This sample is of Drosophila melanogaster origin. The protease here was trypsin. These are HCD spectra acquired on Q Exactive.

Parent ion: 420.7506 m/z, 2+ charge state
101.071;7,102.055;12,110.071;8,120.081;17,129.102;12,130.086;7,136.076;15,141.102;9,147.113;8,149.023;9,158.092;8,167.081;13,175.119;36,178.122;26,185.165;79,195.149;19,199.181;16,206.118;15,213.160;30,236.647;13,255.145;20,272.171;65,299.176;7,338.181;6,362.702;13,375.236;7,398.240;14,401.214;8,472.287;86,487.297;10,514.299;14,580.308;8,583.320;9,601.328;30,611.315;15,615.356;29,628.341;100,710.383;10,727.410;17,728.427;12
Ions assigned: 175.119 is y1 | 272.171 is y2 | 401.214 is y3 | 514.299 is y4 | 628.341 is y5 | 727.410 is y6 | 213.160 is b2 | 158.092 is y1-NH3 | 255.145 is y2-NH3 | 611.315 is y5-NH3 | 710.383 is y6-NH3 | 195.149 is b2-H2O | 185.165 is a2 | 102.055 is Imm-E
Sequence: LVNLEPR
Conf.: very high, 99%
Other candidates: none found
Error: +0.2 ppm
Bond coverage: 6 of 6
Protein match: Recombination repair protein 1 (Rrp1, P27864)
Location: 541-547
Organism: Drosophila melanogaster
Neutral mass: 839.487 Da